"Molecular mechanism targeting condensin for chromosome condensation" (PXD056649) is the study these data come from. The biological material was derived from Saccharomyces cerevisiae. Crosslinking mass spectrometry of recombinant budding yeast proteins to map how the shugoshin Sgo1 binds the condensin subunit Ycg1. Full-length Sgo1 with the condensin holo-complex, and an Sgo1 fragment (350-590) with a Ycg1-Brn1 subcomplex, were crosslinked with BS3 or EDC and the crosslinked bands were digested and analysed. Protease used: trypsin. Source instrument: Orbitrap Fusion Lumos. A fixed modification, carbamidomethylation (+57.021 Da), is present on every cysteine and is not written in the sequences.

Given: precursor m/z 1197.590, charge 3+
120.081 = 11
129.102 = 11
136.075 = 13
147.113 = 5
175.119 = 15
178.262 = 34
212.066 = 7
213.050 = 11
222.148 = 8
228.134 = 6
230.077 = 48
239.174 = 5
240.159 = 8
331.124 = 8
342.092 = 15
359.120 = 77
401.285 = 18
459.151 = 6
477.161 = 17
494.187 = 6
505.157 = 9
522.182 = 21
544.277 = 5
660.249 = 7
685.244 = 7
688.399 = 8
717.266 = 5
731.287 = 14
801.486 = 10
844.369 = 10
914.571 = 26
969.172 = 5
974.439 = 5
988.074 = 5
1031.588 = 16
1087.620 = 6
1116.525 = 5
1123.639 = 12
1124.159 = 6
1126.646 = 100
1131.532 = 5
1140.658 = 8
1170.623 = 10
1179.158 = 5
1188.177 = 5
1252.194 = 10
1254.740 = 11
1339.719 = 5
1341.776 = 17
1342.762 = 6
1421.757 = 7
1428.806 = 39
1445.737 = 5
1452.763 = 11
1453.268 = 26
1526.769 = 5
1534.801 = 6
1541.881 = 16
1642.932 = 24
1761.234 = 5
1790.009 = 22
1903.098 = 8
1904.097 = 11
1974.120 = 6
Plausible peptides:
1. DNEYYPM[+15.9949]CEQALSALFTISSKPDILATDLIR (prob. 0.99)
Mods: oxidation on M7
Theoretical neutral mass: 3589.7320 Da
From protein: Condensin complex subunit 1 (YCS4, Q06156)
Taxon: Saccharomyces cerevisiae
Order not shown by the fragments: D1-N2, P6-A11, L12-S13, P22-D23, A26-D28
Ions assigned:
120.081 = 11 (Imm-F)
129.102 = 11 (n/a)
136.075 = 13 (Imm-Y)
147.113 = 5 (n/a)
175.119 = 15 (y1)
178.262 = 34 (n/a)
212.066 = 7 (b2-H2O)
213.050 = 11 (b2-NH3)
222.148 = 8 (n/a)
228.134 = 6 (n/a)
230.077 = 48 (b2)
239.174 = 5 (n/a)
240.159 = 8 (n/a)
331.124 = 8 (a3)
342.092 = 15 (b3-NH3)
359.120 = 77 (b3)
401.285 = 18 (y3)
459.151 = 6 (n/a)
477.161 = 17 (n/a)
494.187 = 6 (a4)
505.157 = 9 (b4-NH3)
522.182 = 21 (b4)
544.277 = 5 (n/a)
660.249 = 7 (n/a)
685.244 = 7 (b5)
688.399 = 8 (y6)
717.266 = 5 (n/a)
731.287 = 14 (n/a)
801.486 = 10 (y7)
844.369 = 10 (n/a)
914.571 = 26 (y8)
969.172 = 5 (n/a)
974.439 = 5 (n/a)
988.074 = 5 (n/a)
1031.588 = 16 (n/a)
1087.620 = 6 (y20++)
1116.525 = 5 (n/a)
1123.639 = 12 (n/a)
1124.159 = 6 (n/a)
1126.646 = 100 (y10)
1131.532 = 5 (n/a)
1140.658 = 8 (n/a)
1170.623 = 10 (n/a)
1179.158 = 5 (n/a)
1188.177 = 5 (n/a)
1252.194 = 10 (n/a)
1254.740 = 11 (y11)
1339.719 = 5 (n/a)
1341.776 = 17 (y12)
1342.762 = 6 (n/a)
1421.757 = 7 (n/a)
1428.806 = 39 (y13)
1445.737 = 5 (n/a)
1452.763 = 11 (n/a)
1453.268 = 26 (n/a)
1526.769 = 5 (y27-NH3++)
1534.801 = 6 (n/a)
1541.881 = 16 (y14)
1642.932 = 24 (y15)
1761.234 = 5 (n/a)
1790.009 = 22 (y16)
1903.098 = 8 (y17)
1904.097 = 11 (y17 isotope)
1974.120 = 6 (y18)